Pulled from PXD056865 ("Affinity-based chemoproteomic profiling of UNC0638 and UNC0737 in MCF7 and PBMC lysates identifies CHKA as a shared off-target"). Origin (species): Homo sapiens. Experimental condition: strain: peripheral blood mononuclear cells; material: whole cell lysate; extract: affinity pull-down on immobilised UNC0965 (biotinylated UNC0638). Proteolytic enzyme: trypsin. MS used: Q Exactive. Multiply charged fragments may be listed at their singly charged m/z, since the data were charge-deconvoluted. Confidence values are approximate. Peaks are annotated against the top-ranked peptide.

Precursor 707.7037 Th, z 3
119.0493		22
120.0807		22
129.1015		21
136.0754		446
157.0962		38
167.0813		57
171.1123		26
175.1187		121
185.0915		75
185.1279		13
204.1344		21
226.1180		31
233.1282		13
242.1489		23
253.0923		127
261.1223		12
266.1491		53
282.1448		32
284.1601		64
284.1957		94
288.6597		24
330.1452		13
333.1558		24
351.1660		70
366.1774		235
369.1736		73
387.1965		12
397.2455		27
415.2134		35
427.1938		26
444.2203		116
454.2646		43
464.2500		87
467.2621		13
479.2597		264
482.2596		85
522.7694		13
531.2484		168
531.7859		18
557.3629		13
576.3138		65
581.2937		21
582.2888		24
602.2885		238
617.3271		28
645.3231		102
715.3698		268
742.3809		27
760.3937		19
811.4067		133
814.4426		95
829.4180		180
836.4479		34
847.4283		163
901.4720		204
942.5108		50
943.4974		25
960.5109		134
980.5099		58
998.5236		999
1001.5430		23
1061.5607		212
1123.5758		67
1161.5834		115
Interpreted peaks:
ion	m/z
y1+	175.1187
y3+	387.1965
y4+	444.2203
y5+	531.2484
y6+	602.2885
y7+	715.3698
y8+	814.4426
y9+	901.4720
y10+	998.5236
y11+	1161.5834
y11++	581.2937
b2+	253.0923
b3+	366.1774
b4+	479.2597
b5+	576.3138
b5++	288.6597
b7+	760.3937
b8+	847.4283
b9+	960.5109
b10+	1123.5758
y4-NH3+	427.1938
y10-H2O+	980.5099
b7-H2O+	742.3809
b8-H2O+	829.4180
b8-H2O++	415.2134
b9-H2O+	942.5108
b12-H2O++	645.3231
int. PS-CO	157.0962
int. PS-H2O	167.0813
int. PS	185.0915
int. LA	185.1279
int. YP-CO	233.1282
int. YP	261.1223
int. PSV-H2O	266.1491
int. PPS	282.1448
int. PSV	284.1601
int. VLA	284.1957
int. PPSS	369.1736
int. PSVL	397.2455
int. PPSSI	482.2596
Y immonium	136.0754
Best match: DHILPPSSIYPSVLASGPDR (0.99)
Modified residues: none
Formula: C95H149N25O30
Theoretical neutral mass: 2120.0902 Da
Error: -0.4 ppm
Cleavages seen: 16 of 19
From protein: Diacylglycerol kinase alpha (DGKA, P23743)
Residues: 326-345
Taxon: Homo sapiens
Order not shown by the fragments: D1-H2, P6-S7, P18-D19